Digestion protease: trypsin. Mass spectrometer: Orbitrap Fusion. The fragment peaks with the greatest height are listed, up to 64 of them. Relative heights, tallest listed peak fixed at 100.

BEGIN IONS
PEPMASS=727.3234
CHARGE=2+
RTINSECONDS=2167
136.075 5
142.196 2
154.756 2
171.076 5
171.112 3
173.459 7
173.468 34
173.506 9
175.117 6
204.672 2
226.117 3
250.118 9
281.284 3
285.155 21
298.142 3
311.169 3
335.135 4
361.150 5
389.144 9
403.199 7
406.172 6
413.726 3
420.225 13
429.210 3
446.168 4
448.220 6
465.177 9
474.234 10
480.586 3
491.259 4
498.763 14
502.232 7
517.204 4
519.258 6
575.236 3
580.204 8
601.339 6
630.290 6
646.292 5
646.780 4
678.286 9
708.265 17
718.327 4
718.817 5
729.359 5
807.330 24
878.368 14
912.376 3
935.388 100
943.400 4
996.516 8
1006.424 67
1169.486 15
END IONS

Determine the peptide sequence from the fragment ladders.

For the precursor at m/z 727.3234 in charge state 2+, the neutral mass is 1452.632 Da.

y ladder, read from the C-terminal end, beginning with water plus a proton (19.018):
y1 175.117: +156.099 = R
y3 465.177: +290.060 = a gap that fits C(+58.01) + E (order open)
y4 580.204: +115.027 = D
y5 708.265: +128.061 = Q
y6 807.330: +99.065 = V
y7 878.368: +71.038 = A
y8 935.388: +57.020 = G
y9 1006.424: +71.036 = A
y10 1169.486: +163.062 = Y
MH+ - last y ion: 284.15 = a gap that fits Q + R (order open)

The b ladder begins at 1.007 (a proton) and is read from the N-terminus:
b2 171.112: +170.105 = a gap that fits A + V, or G + L/I (order open)
b3 285.155: +114.043 = N
b4 448.220: +163.065 = Y
b5 519.258: +71.038 = A

These singly charged ions give only part of the sequence: [gap 170.105]NYAGAVQD[gap 290.060]R.

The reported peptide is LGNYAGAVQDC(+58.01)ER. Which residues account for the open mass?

- LG: calculated 170.106, observed 170.105
- C(+58.01)E: calculated 290.057, observed 290.060
Whole peptide: calculated 1452.630 Da, measured 1452.632.

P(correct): 99%
Fragment assignments: 175.117: y1 | 465.177: y3 | 580.204: y4 | 708.265: y5 | 807.330: y6 | 878.368: y7 | 935.388: y8 | 1006.424: y9 | 1169.486: y10 | 171.112: b2 | 285.155: b3 | 448.220: b4 | 519.258: b5 | 502.232: b5-NH3 | 630.290: b7-NH3 | 729.359: b8-NH3 | 420.225: a4 | 491.259: a5 | 718.817: parent-NH3 2+ | 335.135: GNY internal | 406.172: GNYA internal | 136.075: Y immonium